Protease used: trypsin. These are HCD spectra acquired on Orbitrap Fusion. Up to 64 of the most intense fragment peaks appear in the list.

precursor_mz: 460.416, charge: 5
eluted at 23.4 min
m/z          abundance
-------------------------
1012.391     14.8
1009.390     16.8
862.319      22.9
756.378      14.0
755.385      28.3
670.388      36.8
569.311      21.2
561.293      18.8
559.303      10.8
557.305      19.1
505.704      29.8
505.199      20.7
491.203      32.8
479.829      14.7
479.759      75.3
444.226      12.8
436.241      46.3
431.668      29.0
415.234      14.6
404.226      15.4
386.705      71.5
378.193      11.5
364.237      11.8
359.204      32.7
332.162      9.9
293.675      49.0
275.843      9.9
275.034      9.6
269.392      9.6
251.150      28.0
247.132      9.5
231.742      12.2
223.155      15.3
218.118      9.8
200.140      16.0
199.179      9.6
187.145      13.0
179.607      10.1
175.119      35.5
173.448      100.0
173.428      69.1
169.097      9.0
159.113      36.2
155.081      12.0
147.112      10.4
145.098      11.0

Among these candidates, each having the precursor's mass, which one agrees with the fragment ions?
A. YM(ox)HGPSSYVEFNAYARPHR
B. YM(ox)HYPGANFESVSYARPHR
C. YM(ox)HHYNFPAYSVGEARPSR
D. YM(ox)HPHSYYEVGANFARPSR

C; YM(ox)HHYNFPAYSVGEARPSR.

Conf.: 99%
Ion assignments: 479.76 is y9^2+, 386.71 is y7^2+, 293.68 is y5^2+, 436.24 is y8^2+, 175.12 is y1, 359.20 is y3, 431.67 is b6^2+, 755.39 is y7-17, 862.32 is b6, 569.31 is y5-17, 505.20 is b7^2+, 561.29 is y10^2+, 1009.39 is b7, 378.19 is y7-17^2+, 332.16 is int(PAY), 169.10 is int(PA)